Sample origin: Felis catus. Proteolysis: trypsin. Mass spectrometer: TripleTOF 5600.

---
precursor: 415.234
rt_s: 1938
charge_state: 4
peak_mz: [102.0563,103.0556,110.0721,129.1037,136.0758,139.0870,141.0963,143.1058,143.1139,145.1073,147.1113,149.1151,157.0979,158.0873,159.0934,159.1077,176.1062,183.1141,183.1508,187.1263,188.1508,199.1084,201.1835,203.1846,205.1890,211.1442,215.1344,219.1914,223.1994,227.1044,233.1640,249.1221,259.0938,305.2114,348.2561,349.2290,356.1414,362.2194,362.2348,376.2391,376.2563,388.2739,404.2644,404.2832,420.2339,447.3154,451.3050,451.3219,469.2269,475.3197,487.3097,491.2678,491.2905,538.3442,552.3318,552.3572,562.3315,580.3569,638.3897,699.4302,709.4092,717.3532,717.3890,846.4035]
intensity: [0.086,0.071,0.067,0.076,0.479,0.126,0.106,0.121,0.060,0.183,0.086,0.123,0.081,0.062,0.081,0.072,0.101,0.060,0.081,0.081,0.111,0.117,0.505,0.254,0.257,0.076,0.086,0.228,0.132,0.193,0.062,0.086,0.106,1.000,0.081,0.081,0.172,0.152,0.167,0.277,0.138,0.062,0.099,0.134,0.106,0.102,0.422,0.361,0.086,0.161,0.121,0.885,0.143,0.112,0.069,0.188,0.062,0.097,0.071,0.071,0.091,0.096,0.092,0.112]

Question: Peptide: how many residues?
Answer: 9 residues.

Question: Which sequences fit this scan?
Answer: [+304.2054]-ADPEELFTK[+304.2054] (confident)

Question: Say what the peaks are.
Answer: 305.2114 -> intact tag, 348.2561 -> a1, 376.2563 -> b1, 451.3219 -> y1, 491.2678 -> b2, 552.3572 -> y2, 699.4302 -> y3, 717.3532 -> b4, 846.4035 -> b5

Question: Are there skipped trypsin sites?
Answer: None present.

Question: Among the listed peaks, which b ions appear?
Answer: b1, b2, b4 and b5.

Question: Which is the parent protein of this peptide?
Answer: non-specific serine/threonine protein kinase (STK24, A0ABI7YMS3), residues 18 to 26 (shared; other genes: 1).

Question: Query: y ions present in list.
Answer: y1, y2 and y3.